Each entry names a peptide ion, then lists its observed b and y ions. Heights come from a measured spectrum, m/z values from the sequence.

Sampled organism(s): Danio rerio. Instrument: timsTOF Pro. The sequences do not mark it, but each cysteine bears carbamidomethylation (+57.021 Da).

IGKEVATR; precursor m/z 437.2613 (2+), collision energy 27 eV
(276.167 : 44) y_2
(299.208 : 36) b_3
(347.204 : 36) y_3
(428.250 : 23) b_4
(446.272 : 100) y_4
(527.319 : 31) b_5
(575.315 : 46) y_5
(703.410 : 23) y_6
(760.431 : 41) y_7

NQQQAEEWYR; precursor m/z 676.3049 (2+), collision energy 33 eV
(338.182 : 97) y_2
(371.167 : 100) b_3
(499.226 : 62) b_4
(524.262 : 65) y_3
(570.263 : 31) b_5
(653.304 : 86) y_4
(699.306 : 59) b_6
(782.347 : 63) y_5
(828.348 : 55) b_7
(853.384 : 86) y_6
(981.442 : 63) y_7
(1014.428 : 26) b_8
(1109.501 : 54) y_8

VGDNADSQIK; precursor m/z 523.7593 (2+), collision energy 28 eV
(386.167 : 46) b_4
(388.255 : 34) y_3
(457.204 : 62) b_5
(475.287 : 57) y_4
(572.231 : 11) b_6
(590.314 : 51) y_5
(661.352 : 24) y_6
(775.394 : 100) y_7
(890.421 : 10) y_8
(947.443 : 58) y_9

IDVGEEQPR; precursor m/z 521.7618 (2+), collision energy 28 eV
(229.118 : 64) b_2
(272.172 : 100) y_2
(328.187 : 49) b_3
(385.208 : 31) b_4
(400.230 : 65) y_3
(514.251 : 12) b_5
(529.273 : 43) y_4
(658.315 : 38) y_5
(715.337 : 75) y_6
(771.352 : 51) b_7
(814.405 : 60) y_7
(929.432 : 89) y_8

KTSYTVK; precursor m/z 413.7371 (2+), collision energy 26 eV
(246.181 : 19) y_2
(317.182 : 10) b_3
(347.229 : 49) y_3
(480.245 : 20) b_4
(510.292 : 32) y_4
(581.293 : 32) b_5
(597.324 : 83) y_5
(680.361 : 37) b_6
(698.372 : 100) y_6